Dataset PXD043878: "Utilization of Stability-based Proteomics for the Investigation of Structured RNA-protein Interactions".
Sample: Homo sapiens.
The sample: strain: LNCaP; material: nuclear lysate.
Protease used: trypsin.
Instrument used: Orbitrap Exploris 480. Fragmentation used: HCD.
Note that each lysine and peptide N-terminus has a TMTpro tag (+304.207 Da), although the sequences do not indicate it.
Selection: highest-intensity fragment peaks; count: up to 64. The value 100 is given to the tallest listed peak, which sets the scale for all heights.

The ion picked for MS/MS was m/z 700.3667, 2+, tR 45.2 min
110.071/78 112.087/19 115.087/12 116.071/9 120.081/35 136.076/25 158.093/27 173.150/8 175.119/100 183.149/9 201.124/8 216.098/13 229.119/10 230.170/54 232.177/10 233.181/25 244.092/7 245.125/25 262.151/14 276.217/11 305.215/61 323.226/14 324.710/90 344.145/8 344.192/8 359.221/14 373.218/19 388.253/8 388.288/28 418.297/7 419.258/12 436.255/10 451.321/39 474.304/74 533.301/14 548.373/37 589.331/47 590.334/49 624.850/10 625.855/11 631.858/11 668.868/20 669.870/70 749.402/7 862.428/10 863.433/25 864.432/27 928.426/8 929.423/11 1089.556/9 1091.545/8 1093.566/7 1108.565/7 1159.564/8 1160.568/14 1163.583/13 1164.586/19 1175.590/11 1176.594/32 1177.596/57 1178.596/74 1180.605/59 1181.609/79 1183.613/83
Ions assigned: 175.119: y1 +R, 262.151: y2 +S, 474.304: y4 +IV, 589.331: y5 +D, 436.255: b1 +M, 158.093: y1-NH3, 245.125: y2-NH3, 344.192: y3-NH3, 862.428: b5-CH4SO, 112.087: immonium R-NH3, 305.215: tag ion
Matches:
- MM[+15.9949]LDDIVSR (confidence 70%)
- M[+15.9949]MLDDIVSR (confidence 25%)
The peaks do not settle the modification site.
Organism: Homo sapiens